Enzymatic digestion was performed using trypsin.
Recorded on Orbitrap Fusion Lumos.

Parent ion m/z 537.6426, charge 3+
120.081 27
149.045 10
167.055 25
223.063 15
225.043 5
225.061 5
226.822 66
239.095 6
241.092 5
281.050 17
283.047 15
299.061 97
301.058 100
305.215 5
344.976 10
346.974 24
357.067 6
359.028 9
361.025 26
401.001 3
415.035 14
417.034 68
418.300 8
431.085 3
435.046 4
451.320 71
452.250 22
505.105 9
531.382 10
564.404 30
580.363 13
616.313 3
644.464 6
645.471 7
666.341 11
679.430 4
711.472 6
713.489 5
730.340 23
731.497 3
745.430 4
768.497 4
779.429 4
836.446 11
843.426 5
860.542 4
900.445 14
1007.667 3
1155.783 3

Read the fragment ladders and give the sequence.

The uncharged mass of the precursor at m/z 537.6426 (3+) is 1609.906 Da.

y-ion ladder, read starting at the C-terminus, from H2O plus a proton (19.018):
y1 451.320: +432.302 = K(+304.21)
y2 564.404: +113.084 = L/I
y3 711.472: +147.068 = F
y4 768.497: +57.025 = G
Subtract the last y ion from the whole peptide (MH+): 842.42 = an unread stretch

b fragments, read from the N-terminus, starting with one proton (1.007):
b1 452.250: +451.243 = M(+15.99) with the terminal +304.21
b3 730.340: +278.090 = a gap (could be D + Y, or F + M, or M + M(+15.99), in either order)
b4 843.426: +113.086 = L/I
b5 900.445: +57.019 = G
Taking water and the last b ion from MH+ leaves 692.46 = an unread stretch

Together the steps give [+304.2071]-M[+15.9949](278.090 Da)LGFLK[+304.2071], with each open stretch written as its mass. L = Leu or Ile.

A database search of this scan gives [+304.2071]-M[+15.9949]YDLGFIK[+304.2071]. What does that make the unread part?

YD accounts for the 278.090 gap (calc. 278.090).
Whole peptide: calculated 1609.903 Da, measured 1609.906.

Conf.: confident, 99%
Labelled peaks:
451.320  y1
564.404  y2
711.472  y3
768.497  y4
452.250  b1
730.340  b3
843.426  b4
900.445  b5
666.341  b3-CH4SO
779.429  b4-CH4SO
836.446  b5-CH4SO
120.081  F immonium
305.215  intact tag